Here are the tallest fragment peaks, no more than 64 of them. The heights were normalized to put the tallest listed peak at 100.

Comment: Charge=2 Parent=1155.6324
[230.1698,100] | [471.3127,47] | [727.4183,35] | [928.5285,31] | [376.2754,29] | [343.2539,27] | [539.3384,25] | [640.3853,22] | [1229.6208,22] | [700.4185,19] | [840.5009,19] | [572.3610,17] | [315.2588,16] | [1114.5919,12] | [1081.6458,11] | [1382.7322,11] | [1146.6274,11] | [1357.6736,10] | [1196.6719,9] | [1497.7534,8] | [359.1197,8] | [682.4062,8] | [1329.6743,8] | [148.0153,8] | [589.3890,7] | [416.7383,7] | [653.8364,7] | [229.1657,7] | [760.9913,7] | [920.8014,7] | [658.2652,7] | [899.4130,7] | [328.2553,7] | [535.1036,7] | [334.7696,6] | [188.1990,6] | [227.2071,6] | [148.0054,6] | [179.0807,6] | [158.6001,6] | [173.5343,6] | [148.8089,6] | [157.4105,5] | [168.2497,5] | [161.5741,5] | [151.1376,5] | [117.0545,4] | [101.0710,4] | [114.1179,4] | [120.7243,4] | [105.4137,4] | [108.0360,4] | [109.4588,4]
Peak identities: y1 +K[TMT6plex] (376.2754) | y2 +Y (539.3384) | y3 +T (640.3853) | y4 +S (727.4183) | y5 +L (840.5009) | y7 +QL (1081.6458) | y8 +D (1196.6719) | y10 +AD (1382.7322) | y11 +D (1497.7534) | b1 +[TMT6plex]-I (343.2539) | b2 +Q (471.3127) | b3 +T (572.3610) | b4 +Q (700.4185) | b6 +LD (928.5285) | b8 +AD (1114.5919) | b9 +D (1229.6208) | b10 +Q (1357.6736) | b4-18 (682.4062) | a1 (315.2588) | prec-18^2+ (1146.6274) | internal DDQ (359.1197) | Imm-Q (101.0710) | cleaved tag (230.1698)
Ranked matches: {"[TMT6plex]-IQTQLDADDQLLSTYK[TMT6plex]": "very high"}
Chemical formula: C96[13C]8H170N22[15N]2O34; Calculated mass: 2309.2520 Da; Intensity explained: 74%; Cleavages seen: 14 of 15; Stretches of unproven order: A7-D8

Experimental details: The protein sample was treated with trypsin for digestion. Data acquired on Orbitrap Fusion Lumos.